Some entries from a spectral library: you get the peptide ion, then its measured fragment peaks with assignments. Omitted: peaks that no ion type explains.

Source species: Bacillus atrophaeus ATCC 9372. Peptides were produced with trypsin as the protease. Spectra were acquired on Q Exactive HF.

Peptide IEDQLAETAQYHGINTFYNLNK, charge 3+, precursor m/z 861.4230
185.127 9 int LA
215.138 100 a2
243.133 91 b2
244.093 55 int DQ
244.131 21 y2-NH3
261.154 46 y2
278.112 9 int YN
355.122 29 int EDQ-H2O
357.176 28 int DQL
358.159 40 b3
373.133 36 int EDQ
374.238 21 y3
458.219 15 a4
468.207 15 b4-H2O
469.195 11 b4-NH3
486.217 51 b4
488.282 30 y4
571.305 16 a5
599.298 15 b5
651.343 23 y5
660.833 9 y11²⁺
797.889 9 y13-NH3²⁺
798.404 12 y6
841.908 22 y14²⁺
892.439 38 y15²⁺
899.450 10 y7
900.434 9 b8
947.947 20 y16-H2O²⁺
956.963 40 y16²⁺
983.964 18 y17-NH3²⁺
992.480 99 y17²⁺
1013.495 32 y8
1040.004 9 y18-H2O²⁺
1040.491 17 y18-NH3²⁺
1049.017 49 y18²⁺
1104.540 14 y19-NH3²⁺
1162.047 14 y20-NH3²⁺
1166.592 9 y10-NH3
1170.575 32 y20²⁺
1183.606 68 y10
1226.587 11 y21-NH3²⁺
1303.627 10 y11-NH3
1320.667 51 y11
1483.726 29 y12
Assignment confidence: 0.99

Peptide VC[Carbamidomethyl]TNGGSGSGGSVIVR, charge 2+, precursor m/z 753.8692
175.118 50 y1
260.105 42 b2
387.274 28 y3
687.409 32 y7
831.462 66 y9
918.483 44 y10
975.511 52 y11
1032.535 78 y12
1146.581 59 y13
1230.597 21 y14-NH3
1247.626 100 y14
Assignment confidence: 0.99

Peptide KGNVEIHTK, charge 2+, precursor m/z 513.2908
84.081 100 K-NH3 immonium
101.108 12 a1
110.072 20 H immonium
129.102 71 y1-H2O
130.086 8 y1-NH3
147.113 20 y1
169.097 5 b2-NH3
186.124 9 b2
230.150 11 y2-H2O
239.115 6 int HT
248.160 36 y2
251.150 4 int IH
283.140 7 b3-NH3
367.210 12 y3-H2O
381.205 3 b7-NH3²⁺
382.211 3 b4-NH3
385.219 17 y3
389.715 16 b7²⁺
400.184 3 int GNVE
440.238 17 b8²⁺
449.243 7 y8²⁺
480.291 4 y4-H2O
498.303 9 y4
504.287 45 precursor-H2O²⁺
511.257 4 b5-NH3
528.282 7 b5
609.340 5 y5-H2O
627.350 12 y5
641.359 12 b6
726.418 6 y6
750.427 5 a7
778.422 19 b7
822.446 3 y7-H2O
823.436 3 y7-NH3
840.462 8 y7
861.463 4 b8-H2O
879.469 19 b8
897.479 32 y8
Assignment confidence: 0.99

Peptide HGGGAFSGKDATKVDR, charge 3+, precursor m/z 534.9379
175.119 53 y1
186.124 23 int GK
195.087 41 b2
290.147 14 y2
380.167 18 b5
389.212 15 y3
457.705 16 b10²⁺
499.237 13 a6
517.309 20 y4
527.231 21 b6
528.934 29 precursor-H2O³⁺
538.789 21 y10²⁺
612.317 15 y11²⁺
614.272 14 b7
618.358 34 y5
676.350 18 y13²⁺
689.394 48 y6
704.854 27 y14²⁺
733.365 39 y15²⁺
733.873 42 y15²⁺+i
804.421 100 y7
1076.571 18 y10
Assignment confidence: 0.99

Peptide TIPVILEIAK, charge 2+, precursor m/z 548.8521
84.045 5 E-H2O immonium
84.081 10 K-NH3 immonium
86.097 39 L/I immonium
102.055 2 E immonium
129.102 14 y1-H2O
130.086 3 y1-NH3
147.112 12 y1
187.143 100 a2
197.128 44 b2-H2O
201.122 2 y2-NH3
215.138 18 b2
218.149 6 y2
227.175 3 int IL
243.134 4 int LE
310.211 15 int IPV
331.231 9 y3
356.216 6 int ILE
423.298 4 int IPVI
427.252 3 int LEIA
441.784 58 y8²⁺
460.278 8 y4
469.304 2 int ILEI
524.344 3 b5
540.343 2 precursor-NH3²⁺
552.336 20 int PVILE
573.359 22 y5
665.421 9 int PVILEI
686.443 69 y6
785.510 22 y7
882.563 38 y8
Assignment confidence: 0.99